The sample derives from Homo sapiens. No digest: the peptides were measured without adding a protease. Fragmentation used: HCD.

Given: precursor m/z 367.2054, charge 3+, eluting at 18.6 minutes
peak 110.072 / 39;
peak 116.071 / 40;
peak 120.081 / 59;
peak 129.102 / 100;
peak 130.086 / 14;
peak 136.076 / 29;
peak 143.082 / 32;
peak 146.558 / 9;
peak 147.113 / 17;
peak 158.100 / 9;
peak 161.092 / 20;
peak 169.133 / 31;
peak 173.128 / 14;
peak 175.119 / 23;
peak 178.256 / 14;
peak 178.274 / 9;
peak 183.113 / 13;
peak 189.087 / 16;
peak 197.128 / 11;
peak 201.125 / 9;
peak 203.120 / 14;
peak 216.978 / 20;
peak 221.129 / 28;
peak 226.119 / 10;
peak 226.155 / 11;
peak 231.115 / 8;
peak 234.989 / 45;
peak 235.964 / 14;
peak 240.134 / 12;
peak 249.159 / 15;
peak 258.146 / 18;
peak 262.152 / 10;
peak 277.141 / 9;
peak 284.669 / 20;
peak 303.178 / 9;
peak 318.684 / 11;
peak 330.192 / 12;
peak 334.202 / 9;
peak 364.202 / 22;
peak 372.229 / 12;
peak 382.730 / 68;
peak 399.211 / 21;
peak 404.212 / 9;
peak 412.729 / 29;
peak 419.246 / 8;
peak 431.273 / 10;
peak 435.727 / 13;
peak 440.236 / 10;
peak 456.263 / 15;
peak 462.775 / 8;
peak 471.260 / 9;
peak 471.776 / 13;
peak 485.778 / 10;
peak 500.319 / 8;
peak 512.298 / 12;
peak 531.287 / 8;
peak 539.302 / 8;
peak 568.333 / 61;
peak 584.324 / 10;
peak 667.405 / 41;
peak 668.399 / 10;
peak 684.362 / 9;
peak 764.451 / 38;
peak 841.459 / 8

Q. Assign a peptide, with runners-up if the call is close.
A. STFPVHRQK
Match probability: 99%

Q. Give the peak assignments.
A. 129.102 = y1-H2O, 382.730 = y6(2+), 568.333 = y4, 120.081 = imm F, 667.405 = y5, 110.072 = imm H, 764.451 = y6, 161.092 = a2, 284.669 = y4(2+), 258.146 = y2-NH3, 147.113 = y1, 189.087 = b2, 456.263 = y7(2+), 130.086 = y1-NH3, 431.273 = y3, 404.212 = b7-H2O(2+), 334.202 = y5(2+)